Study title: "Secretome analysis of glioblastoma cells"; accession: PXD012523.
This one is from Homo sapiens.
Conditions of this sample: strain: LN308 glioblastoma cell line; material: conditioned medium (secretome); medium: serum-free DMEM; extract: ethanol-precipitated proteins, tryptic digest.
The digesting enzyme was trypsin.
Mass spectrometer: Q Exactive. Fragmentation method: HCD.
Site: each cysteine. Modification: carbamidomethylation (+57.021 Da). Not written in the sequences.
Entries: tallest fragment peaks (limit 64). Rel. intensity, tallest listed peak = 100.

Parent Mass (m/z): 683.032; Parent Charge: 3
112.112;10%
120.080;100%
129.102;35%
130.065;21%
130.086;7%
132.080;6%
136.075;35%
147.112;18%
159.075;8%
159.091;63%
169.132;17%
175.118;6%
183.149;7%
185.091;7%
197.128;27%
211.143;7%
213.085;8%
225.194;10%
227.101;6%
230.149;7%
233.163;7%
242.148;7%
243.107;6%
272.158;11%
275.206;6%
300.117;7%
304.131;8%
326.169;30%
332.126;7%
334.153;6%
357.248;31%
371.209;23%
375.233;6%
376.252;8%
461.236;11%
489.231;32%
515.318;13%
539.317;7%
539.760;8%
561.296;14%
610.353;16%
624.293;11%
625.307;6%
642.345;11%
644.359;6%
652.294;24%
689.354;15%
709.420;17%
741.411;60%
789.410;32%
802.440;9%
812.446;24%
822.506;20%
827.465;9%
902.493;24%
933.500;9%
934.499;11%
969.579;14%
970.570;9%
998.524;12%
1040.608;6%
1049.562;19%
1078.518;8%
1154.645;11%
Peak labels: 147.112 [y1 +K], 275.206 [y2 +K], 376.252 [y3 +T], 539.317 [y4 +Y], 610.353 [y5 +A], 709.420 [y6 +V], 822.506 [y7 +L], 969.579 [y8 +F], 1040.608 [y9 +A], 1154.645 [y10 +N], 197.128 [b2 +(+26)-LG], 326.169 [b3 +E], 489.231 [b4 +Y], 652.294 [b5 +Y], 1078.518 [b9], 129.102 [y1-18], 130.086 [y1-17], 112.112 [a1], 169.132 [a2], 461.236 [a4], 120.080 [immonium F], 136.075 [immonium Y]
Peptide: (+26)-LGEYYLQNAFLVAYTKK
Confidence: 90%
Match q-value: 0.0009